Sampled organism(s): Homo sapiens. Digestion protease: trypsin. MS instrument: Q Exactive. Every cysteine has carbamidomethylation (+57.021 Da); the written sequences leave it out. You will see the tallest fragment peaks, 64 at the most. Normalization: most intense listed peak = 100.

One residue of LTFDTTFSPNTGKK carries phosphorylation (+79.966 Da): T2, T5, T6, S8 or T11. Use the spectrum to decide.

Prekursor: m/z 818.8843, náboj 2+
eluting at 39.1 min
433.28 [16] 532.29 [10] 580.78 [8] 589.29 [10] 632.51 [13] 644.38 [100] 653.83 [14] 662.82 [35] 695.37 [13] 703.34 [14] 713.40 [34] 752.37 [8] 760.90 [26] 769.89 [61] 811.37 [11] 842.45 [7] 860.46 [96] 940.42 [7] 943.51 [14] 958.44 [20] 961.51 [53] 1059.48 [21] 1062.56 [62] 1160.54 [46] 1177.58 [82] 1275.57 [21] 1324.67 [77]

S8, not T6, is consistent with y7 at 811.37 and y8 at 958.44. With the modification on S8 there is a fit to y7 at 811.37, y8 at 958.44 and y9 at 1059.48; with it on T5 there is not. The observation of y4 at 433.28 and y6 at 644.38 is consistent with S8 and inconsistent with T11. Site: S8. Peptide: LTFDTTFS[+79.9663]PNTGKK.

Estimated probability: 0.99
Peak assignments: 433.28: y4, 580.78: y10(2+), 589.29: y11-H3PO4(2+), 644.38: y6, 662.82: y12-H3PO4(2+), 713.40: y7-H3PO4, 769.89: precursor-H3PO4(2+), 811.37: y7, 860.46: y8-H3PO4, 940.42: y8-H2O, 958.44: y8, 961.51: y9-H3PO4, 1059.48: y9, 1062.56: y10-H3PO4, 1160.54: y10, 1177.58: y11-H3PO4, 1275.57: y11, 1324.67: y12-H3PO4